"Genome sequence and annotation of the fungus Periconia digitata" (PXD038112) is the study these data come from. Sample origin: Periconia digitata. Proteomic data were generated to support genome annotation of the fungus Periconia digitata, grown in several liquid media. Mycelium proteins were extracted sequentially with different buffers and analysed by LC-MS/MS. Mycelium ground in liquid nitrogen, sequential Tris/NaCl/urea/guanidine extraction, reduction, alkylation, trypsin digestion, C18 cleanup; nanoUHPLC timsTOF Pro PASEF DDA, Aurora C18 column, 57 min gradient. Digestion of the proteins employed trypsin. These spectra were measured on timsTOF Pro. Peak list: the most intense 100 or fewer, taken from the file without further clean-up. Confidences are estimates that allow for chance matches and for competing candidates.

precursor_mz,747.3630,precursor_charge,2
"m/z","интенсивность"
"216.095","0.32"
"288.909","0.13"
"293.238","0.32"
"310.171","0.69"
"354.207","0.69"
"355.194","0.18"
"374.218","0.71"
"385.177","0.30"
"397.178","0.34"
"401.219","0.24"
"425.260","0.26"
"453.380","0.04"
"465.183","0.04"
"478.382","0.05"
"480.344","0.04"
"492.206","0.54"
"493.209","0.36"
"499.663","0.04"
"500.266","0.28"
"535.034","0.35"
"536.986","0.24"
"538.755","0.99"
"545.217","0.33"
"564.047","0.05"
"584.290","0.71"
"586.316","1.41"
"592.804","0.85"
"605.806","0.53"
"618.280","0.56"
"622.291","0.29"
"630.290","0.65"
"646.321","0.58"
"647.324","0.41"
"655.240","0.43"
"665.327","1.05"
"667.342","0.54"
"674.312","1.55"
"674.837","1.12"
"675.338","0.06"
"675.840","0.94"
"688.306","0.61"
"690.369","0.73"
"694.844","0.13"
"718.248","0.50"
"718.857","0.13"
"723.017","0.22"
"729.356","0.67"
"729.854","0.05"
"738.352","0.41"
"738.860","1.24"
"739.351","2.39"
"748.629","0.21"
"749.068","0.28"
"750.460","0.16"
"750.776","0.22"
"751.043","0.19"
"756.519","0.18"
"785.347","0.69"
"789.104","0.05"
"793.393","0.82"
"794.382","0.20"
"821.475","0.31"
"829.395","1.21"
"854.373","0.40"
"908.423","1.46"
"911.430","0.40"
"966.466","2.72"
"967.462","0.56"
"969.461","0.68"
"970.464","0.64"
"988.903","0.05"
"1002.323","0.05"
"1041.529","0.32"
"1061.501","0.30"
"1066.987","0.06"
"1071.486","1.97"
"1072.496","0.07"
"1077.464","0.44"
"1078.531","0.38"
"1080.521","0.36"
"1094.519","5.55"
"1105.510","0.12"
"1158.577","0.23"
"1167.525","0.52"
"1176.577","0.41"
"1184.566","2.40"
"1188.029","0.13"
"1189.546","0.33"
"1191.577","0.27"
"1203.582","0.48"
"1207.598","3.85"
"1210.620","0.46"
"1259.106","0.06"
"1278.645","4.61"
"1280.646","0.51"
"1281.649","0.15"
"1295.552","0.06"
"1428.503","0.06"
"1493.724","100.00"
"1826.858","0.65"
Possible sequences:
1. GSAALQHQDYLYK (99%)
Mods: none
Precursor error: -13.1 ppm
Explained intensity: 82%
Bonds covered: 11 of 12
Taxon: Periconia digitata
Measured neutral mass: 1492.711 Da
Order not fixed by the main ion series: S2-A3
Fragment matches:
- b3, 216.095
- y2, 310.171
- y8-H2O++, 538.755
- y4, 586.316
- b7, 665.327
- b12++, 674.312
- y12++, 718.857
- precursor-H2O++, 738.352
- precursor-NH3++, 738.860
- b8, 793.393
- y6, 829.395
- b9, 908.423
- y7, 966.466
- y7 isotope, 967.462
- b10, 1071.486
- b10 isotope, 1072.496
- y8, 1094.519
- b11-NH3, 1167.525
- b11, 1184.566
- y9, 1207.598
- y10, 1278.645
- precursor, 1493.724